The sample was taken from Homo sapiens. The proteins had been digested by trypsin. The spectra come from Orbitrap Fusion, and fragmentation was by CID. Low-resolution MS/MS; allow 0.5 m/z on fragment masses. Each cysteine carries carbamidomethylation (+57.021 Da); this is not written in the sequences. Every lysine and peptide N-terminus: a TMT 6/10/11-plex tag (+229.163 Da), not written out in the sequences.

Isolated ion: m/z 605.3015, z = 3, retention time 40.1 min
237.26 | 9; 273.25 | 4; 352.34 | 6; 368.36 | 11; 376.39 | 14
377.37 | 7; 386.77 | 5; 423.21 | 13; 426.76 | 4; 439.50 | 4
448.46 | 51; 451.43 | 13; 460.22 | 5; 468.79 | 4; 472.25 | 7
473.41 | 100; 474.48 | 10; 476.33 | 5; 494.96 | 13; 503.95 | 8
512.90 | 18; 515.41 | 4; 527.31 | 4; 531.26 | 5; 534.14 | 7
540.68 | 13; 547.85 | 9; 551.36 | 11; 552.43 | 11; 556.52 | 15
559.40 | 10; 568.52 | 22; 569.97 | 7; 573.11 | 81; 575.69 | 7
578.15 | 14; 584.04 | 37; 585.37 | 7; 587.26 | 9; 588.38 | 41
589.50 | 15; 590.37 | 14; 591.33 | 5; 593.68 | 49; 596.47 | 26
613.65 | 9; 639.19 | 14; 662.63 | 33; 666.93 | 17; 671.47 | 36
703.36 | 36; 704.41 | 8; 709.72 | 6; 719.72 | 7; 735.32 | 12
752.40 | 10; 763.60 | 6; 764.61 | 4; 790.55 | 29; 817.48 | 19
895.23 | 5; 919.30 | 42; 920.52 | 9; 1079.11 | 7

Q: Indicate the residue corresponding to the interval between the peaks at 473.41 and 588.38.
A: Between the peaks lies a gap of 114.97, matching aspartate (D), for which the residue mass is 115.03.

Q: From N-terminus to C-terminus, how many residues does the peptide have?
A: A total of 11 residues.

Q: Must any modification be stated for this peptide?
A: Yes, this peptide has oxidation on M1 and oxidation on M8.

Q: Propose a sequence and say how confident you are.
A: M[+15.9949]VNLSECM[+15.9949]DPK, firm

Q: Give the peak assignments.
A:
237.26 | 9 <y2++>; 273.25 | 4 <?>; 352.34 | 6 <?>; 368.36 | 11 <y4++>; 376.39 | 14 <y1>
377.37 | 7 <?>; 386.77 | 5 <b5-H2O++>; 423.21 | 13 <?>; 426.76 | 4 <?>; 439.50 | 4 <?>
448.46 | 51 <y5++ or a2>; 451.43 | 13 <b6-H2O++>; 460.22 | 5 <b6++>; 468.79 | 4 <?>; 472.25 | 7 <?>
473.41 | 100 <y2>; 474.48 | 10 <y2 isotope>; 476.33 | 5 <b2>; 494.96 | 13 <?>; 503.95 | 8 <y6-H2O++>
512.90 | 18 <y6++>; 515.41 | 4 <?>; 527.31 | 4 <?>; 531.26 | 5 <b7-H2O++>; 534.14 | 7 <?>
540.68 | 13 <b7++>; 547.85 | 9 <?>; 551.36 | 11 <?>; 552.43 | 11 <?>; 556.52 | 15 <y7++>
559.40 | 10 <?>; 568.52 | 22 <?>; 569.97 | 7 <?>; 573.11 | 81 <?>; 575.69 | 7 <?>
578.15 | 14 <?>; 584.04 | 37 <?>; 585.37 | 7 <?>; 587.26 | 9 <?>; 588.38 | 41 <y3>
589.50 | 15 <y3 isotope>; 590.37 | 14 <?>; 591.33 | 5 <?>; 593.68 | 49 <?>; 596.47 | 26 <?>
613.65 | 9 <b8++>; 639.19 | 14 <?>; 662.63 | 33 <b9-H2O++>; 666.93 | 17 <?>; 671.47 | 36 <b9++>
703.36 | 36 <b4>; 704.41 | 8 <b4 isotope>; 709.72 | 6 <?>; 719.72 | 7 <?>; 735.32 | 12 <y4>
752.40 | 10 <?>; 763.60 | 6 <?>; 764.61 | 4 <?>; 790.55 | 29 <b5>; 817.48 | 19 <?>
895.23 | 5 <?>; 919.30 | 42 <b6>; 920.52 | 9 <?>; 1079.11 | 7 <?>

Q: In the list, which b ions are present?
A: b2, b4, b5, b6, b7, b8 and b9.

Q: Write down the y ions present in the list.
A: y1, y2, y3, y4, y6 and y7.

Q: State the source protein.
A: Ubiquitin-like modifier-activating enzyme ATG7 (ATG7, O95352), residues 316 to 326.